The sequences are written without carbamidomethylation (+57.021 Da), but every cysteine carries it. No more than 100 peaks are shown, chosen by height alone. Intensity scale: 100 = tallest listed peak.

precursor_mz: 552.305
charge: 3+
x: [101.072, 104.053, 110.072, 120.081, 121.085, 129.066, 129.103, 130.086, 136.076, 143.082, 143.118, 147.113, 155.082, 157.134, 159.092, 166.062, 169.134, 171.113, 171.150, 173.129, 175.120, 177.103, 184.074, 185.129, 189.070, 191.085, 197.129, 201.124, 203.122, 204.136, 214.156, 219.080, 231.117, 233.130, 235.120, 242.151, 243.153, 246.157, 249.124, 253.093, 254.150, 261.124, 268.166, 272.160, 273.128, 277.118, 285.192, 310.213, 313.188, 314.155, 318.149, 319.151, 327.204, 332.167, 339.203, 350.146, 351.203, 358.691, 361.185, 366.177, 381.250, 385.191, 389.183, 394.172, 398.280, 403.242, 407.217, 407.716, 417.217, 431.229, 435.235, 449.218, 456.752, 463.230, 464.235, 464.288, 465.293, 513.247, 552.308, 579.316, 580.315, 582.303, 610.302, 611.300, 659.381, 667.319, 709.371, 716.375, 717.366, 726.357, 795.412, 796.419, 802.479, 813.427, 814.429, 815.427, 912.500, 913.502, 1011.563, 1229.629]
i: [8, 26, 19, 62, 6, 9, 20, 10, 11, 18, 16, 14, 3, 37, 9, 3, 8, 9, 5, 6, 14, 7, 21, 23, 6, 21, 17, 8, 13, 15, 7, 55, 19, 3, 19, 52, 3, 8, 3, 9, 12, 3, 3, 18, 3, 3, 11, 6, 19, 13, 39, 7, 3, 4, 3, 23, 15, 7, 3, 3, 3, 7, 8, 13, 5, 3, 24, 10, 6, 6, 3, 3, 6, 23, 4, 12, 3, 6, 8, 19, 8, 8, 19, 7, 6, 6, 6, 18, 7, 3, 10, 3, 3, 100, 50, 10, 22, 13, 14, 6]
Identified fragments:
y1+	147.113
y2+	204.136
y3+	351.203
y4+	464.288
y5+	579.316
y6+	716.375
y6++	358.691
y7+	813.427
y7++	407.217
y8+	912.500
y8++	456.752
y9+	1011.563
y11+	1229.629
b2+	129.066
b3+	242.151
b4+	313.188
y1-H2O+	129.103
y1-NH3+	130.086
y7-H2O+	795.412
a2+	101.072
a3+	214.156
a4+	285.192
precursor+++	552.308
int(GI-CO)	143.118
int(IA-CO)	157.134
int(VP-CO)	169.134
int(GI)	171.113
int(LS-CO)	173.129
int(IA)	185.129
int(SM-CO)	191.085
int(VP)	197.129
int(LS)	201.124
int(MV-CO)	203.122
int(SM)	219.080
int(MV)	231.117
int(PH)	235.120
int(HD)	253.093
int(ALS-H2O)	254.150
int(ALS)	272.160
int(LSM-H2O)	314.155
int(SMV)	318.149
int(LSM)	332.167
int(PHD)	350.146
int(HDL)	366.177
int(SMVV)	417.217
int(VPHD)	449.218
int(PHDL)	463.230
int(HDLF)	513.247
int(PHDLF)	610.302
int(PHDLFG)	667.319
imm M	104.053
imm H	110.072
imm F	120.081
imm F 13C	121.085
b3+ 13C	243.153
int(SMV) 13C	319.151
y7++ 13C	407.716
int(PHDL) 13C	464.235
y4+ 13C	465.293
y5+ 13C	580.315
int(PHDLF) 13C	611.300
y7-H2O+ 13C	796.419
y7+ 13C	814.429
y7+ 13C2	815.427
y8+ 13C	913.502
Potential peptides:
- AGIALSMVVPHDLFGK: 99%
Mods: none
Molecular formula: C76H123N19O20S
Theoretical neutral mass: 1653.8912 Da
Intensity explained: 83%
Backbone bonds with an ion: 13 of 15
Protein's organism: Neurospora crassa
Neutral mass: 1653.893 Da
Residues the ladder does not order: A1-G2, S6-M7

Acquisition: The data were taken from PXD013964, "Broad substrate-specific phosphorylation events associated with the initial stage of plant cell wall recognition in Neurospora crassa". The origin of the sample is Neurospora crassa. Digested with trypsin. The spectra were recorded on Q Exactive.